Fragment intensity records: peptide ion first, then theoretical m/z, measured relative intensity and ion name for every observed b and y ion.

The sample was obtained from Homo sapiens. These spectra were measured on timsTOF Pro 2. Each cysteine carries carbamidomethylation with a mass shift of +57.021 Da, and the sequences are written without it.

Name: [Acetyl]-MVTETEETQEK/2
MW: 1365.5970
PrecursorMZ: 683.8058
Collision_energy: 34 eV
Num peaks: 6
273.127 43 b_2
505.262 100 y_4
634.304 19 y_5
763.347 30 y_6
864.395 24 y_7
993.437 38 y_8

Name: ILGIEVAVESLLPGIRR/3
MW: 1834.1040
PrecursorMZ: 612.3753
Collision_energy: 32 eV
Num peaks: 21
227.175 50 b_2
284.197 36 b_3
331.220 18 y_2
456.293 57 y_8²⁺
520.814 22 y_9²⁺
526.324 44 b_5
570.348 13 y_10²⁺
598.378 19 y_5
605.867 100 y_11²⁺
655.401 34 y_12²⁺
711.462 31 y_6
719.922 55 y_13²⁺
776.464 38 y_14²⁺
804.975 22 y_15²⁺
824.547 39 y_7
861.517 34 y_16²⁺
911.578 55 y_8
1040.621 8 y_9
1124.656 8 b_11
1210.727 22 y_11
1309.795 18 y_12

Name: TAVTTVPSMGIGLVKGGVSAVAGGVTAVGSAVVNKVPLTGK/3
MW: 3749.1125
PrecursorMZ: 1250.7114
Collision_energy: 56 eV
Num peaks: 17
373.208 40 b_4
474.256 51 b_5
515.319 100 y_5
573.324 97 b_6
614.387 73 y_6
757.409 37 b_8
849.001 36 y_18²⁺
1054.662 16 y_10
1125.699 31 y_11
1212.203 61 y_27²⁺
1212.731 21 y_12
1269.702 14 b_29²⁺
1398.270 67 b_32²⁺
1540.906 31 y_16
1569.867 34 b_17
1589.405 14 y_35²⁺
1696.996 37 y_18

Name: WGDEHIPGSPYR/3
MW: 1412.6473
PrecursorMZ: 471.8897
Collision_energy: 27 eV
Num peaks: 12
338.182 18 y_2
338.674 22 y_6²⁺
359.135 16 b_3
435.235 61 y_3
522.267 25 y_4
579.289 32 y_5
585.781 35 y_10²⁺
614.291 25 y_11²⁺
625.237 33 b_5
676.341 100 y_6
738.321 35 b_6
789.425 47 y_7

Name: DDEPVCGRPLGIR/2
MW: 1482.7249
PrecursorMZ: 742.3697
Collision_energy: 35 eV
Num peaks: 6
457.157 47 b_4
555.361 43 y_5
556.225 100 b_5
929.378 23 b_8
1196.536 55 b_11
1309.620 81 b_12

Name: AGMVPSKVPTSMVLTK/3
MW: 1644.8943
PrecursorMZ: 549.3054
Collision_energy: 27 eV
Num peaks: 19
248.160 20 y_2
260.106 55 b_3
359.175 18 b_4
361.245 30 y_3
438.747 15 y_8²⁺
460.313 18 y_4
552.328 8 y_10²⁺
591.353 15 y_5
644.371 72 y_12²⁺
671.354 49 b_7
678.385 15 y_6
693.905 30 y_13²⁺
770.423 7 b_8
779.433 36 y_7
876.486 100 y_8
975.554 37 y_9
1103.649 8 y_10
1190.681 21 y_11
1287.734 7 y_12

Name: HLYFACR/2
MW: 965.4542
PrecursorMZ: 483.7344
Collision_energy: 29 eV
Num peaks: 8
251.150 24 b_2
335.150 11 y_2
406.187 44 y_3
414.214 29 b_3
553.255 43 y_4
632.319 19 b_5
716.318 100 y_5
829.403 42 y_6

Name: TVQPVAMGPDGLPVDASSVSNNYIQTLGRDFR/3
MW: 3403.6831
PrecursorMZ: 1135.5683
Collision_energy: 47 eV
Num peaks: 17
329.182 28 b_3
437.214 100 y_3
496.767 27 y_8²⁺
525.303 12 b_5
596.340 31 b_6
727.381 11 b_7
784.402 47 b_8
881.455 52 b_9
964.485 15 y_17²⁺
1120.059 60 y_20²⁺
1205.111 53 y_22²⁺
1311.151 60 y_24²⁺
1339.662 23 y_25²⁺
1362.709 24 b_14
1405.182 12 y_26²⁺
1440.701 46 y_27²⁺
1538.761 58 y_29²⁺

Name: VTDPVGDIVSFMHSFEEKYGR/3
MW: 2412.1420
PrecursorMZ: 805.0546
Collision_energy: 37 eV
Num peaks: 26
316.150 14 b_3
395.204 26 y_3
413.203 24 b_4
512.271 33 b_5
523.299 14 y_4
569.293 27 b_6
576.775 42 y_9²⁺
642.296 45 y_10²⁺
652.341 12 y_5
684.320 49 b_7
715.830 73 y_11²⁺
759.346 29 y_12²⁺
781.384 14 y_6
808.880 14 y_13²⁺
865.422 34 y_14²⁺
922.935 85 y_15²⁺
928.452 12 y_7
951.446 58 y_16²⁺
1000.980 28 y_17²⁺
1015.484 49 y_8
1049.507 100 y_18²⁺
1107.020 52 y_19²⁺
1152.543 50 y_9
1157.544 27 y_20²⁺
1283.584 12 y_10
1517.684 50 y_12